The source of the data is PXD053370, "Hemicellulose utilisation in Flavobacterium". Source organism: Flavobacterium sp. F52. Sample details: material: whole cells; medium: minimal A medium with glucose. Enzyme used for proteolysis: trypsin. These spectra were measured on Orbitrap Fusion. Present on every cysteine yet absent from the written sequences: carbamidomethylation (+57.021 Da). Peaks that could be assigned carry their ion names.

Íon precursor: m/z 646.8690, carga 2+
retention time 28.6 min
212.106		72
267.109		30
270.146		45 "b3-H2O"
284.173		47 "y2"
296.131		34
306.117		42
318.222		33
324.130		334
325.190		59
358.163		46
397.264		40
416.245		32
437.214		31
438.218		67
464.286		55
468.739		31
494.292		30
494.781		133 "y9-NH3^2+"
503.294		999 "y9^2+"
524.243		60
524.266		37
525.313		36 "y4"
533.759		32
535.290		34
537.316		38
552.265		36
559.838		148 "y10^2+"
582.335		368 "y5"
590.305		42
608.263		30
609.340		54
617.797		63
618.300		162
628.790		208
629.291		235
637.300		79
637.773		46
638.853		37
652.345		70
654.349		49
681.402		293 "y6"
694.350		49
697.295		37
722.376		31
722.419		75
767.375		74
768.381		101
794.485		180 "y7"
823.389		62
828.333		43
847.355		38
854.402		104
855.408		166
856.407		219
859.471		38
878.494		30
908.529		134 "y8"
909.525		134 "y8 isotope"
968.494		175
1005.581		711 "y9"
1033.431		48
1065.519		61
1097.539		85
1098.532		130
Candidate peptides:
* SSIPNLVGQIHK (very high)
Modified residues: none
Mass error: -1.1 ppm
Share of listed intensity explained: 46%
Cleavages seen: 8 of 11
Neutral mass: 1291.723 Da